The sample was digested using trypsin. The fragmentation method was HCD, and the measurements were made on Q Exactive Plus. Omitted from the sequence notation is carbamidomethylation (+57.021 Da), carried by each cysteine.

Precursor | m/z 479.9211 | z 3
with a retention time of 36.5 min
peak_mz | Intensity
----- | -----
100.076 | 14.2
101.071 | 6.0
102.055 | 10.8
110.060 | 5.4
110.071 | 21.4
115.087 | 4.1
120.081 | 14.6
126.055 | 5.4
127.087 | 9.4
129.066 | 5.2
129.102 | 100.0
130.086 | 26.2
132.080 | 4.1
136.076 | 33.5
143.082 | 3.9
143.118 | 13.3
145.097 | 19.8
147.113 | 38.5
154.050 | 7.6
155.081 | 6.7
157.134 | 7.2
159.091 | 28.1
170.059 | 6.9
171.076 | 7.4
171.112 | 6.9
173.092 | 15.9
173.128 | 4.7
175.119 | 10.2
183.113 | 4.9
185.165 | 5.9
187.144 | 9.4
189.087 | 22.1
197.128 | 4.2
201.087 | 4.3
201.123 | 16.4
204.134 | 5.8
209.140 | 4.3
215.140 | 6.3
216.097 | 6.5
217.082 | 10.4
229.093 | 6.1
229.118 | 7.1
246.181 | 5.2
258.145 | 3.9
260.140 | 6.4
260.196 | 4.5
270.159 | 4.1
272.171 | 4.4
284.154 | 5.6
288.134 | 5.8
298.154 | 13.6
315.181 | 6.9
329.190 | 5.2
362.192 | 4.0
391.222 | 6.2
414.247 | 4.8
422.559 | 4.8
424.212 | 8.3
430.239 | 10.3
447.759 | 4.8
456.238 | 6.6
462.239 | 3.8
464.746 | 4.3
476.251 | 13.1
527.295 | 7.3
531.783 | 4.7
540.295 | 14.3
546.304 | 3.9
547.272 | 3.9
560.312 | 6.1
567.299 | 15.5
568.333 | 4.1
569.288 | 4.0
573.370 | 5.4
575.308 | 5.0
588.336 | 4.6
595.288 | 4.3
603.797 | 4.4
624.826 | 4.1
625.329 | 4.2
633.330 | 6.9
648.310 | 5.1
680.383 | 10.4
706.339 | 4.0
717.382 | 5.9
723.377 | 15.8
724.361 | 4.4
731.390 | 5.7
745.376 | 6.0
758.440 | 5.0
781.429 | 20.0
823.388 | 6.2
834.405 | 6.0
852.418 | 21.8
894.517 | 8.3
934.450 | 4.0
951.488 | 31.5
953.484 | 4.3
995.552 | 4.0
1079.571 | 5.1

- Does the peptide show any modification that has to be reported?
  Modifications to report: none.

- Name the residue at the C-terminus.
  Lysine, written K.

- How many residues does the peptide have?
  Residues: 12.

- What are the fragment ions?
  102.06 = imm E; 129.10 = y1-H2O; 130.09 = y1-NH3; 136.08 = imm Y; 145.10 = a2; 147.11 = y1; 155.08 = b2-H2O; 159.09 = imm W; 173.09 = b2; 204.13 = y2; 258.15 = y3-NH3; 362.19 = y6++; 414.25 = y4-NH3; 422.56 = y10+++; 456.24 = y11+++; 476.25 = y8++; 531.78 = y9-NH3++; 540.30 = y9++; 560.31 = y5; 624.83 = y10-NH3++; 625.33 = y10-NH3++ isotope; 633.33 = y10++; 723.38 = y6; 834.41 = y7-H2O; 852.42 = y7; 934.45 = y8-NH3; 951.49 = y8; 1079.57 = y9

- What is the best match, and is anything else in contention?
  ATWKVEYERAGK (prob. 99%)